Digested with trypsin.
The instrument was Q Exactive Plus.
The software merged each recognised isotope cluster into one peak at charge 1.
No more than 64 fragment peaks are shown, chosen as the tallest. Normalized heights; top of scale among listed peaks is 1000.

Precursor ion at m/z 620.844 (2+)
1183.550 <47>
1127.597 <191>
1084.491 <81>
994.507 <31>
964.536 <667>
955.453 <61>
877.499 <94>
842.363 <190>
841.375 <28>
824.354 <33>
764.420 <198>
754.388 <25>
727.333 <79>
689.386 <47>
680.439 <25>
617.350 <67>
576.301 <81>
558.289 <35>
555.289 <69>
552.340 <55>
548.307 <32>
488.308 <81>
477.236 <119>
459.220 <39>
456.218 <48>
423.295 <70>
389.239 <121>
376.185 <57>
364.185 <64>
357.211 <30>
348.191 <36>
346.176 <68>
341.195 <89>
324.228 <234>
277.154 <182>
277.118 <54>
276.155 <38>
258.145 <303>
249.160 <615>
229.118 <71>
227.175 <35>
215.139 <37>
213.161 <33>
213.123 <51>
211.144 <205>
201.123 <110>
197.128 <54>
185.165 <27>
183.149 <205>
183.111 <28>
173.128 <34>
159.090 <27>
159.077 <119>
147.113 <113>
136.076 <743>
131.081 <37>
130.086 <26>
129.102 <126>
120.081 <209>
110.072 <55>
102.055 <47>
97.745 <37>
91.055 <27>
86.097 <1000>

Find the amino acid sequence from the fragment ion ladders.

The precursor, m/z 620.844 with charge state 2+, has neutral mass 1239.673 Da.

y ladder as read from the C-terminus, with water plus a proton (19.018) as the base:
y1 147.113: +128.095 = K
y2 276.155: +129.042 = E
y3 389.239: +113.084 = L/I
y4 488.308: +99.069 = V
y5 617.350: +129.042 = E
y6 764.420: +147.070 = F
y7 877.499: +113.079 = L/I
y8 964.536: +87.037 = S
y9 1127.597: +163.061 = Y
Last y -> MH+ (whole peptide): 113.08 = L/I

In the b series, reading runs from the N-terminus and begins at a proton (1.007):
b2 277.154: +276.147 = a gap that fits L/I + Y (order open)
b3 364.185: +87.031 = S

IYSLFEVLEK, calculated mass 1239.675 Da, is the peptide that was matched. These steps cannot tell L from I.

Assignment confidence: firm, 99%
Labelled peaks:
| m/z | ion |
|---|---|
| 86.097 | immonium L/I |
| 136.076 | immonium Y |
| 964.536 | y8 |
| 249.160 | a2 |
| 258.145 | y2-H2O |
| 120.081 | immonium F |
| 764.420 | y6 |
| 1127.597 | y9 |
| 277.154 | b2 |
| 129.102 | y1-H2O |
| 389.239 | y3 |
| 477.236 | SLFE internal |
| 147.113 | y1 |
| 201.123 | SL internal |
| 877.499 | y7 |
| 488.308 | y4 |
| 229.118 | EV internal |
| 346.176 | b3-H2O |
| 617.350 | y5 |
| 364.185 | b3 |
| 376.185 | FEV internal |
| 277.118 | FE internal |
| 102.055 | immonium E |
| 276.155 | y2 |
| 348.191 | SLF internal |
| 173.128 | SL-CO internal |
| 213.161 | VL internal |
| 183.111 | SL-H2O internal |
| 185.165 | VL-CO internal |
| 130.086 | y1-NH3 |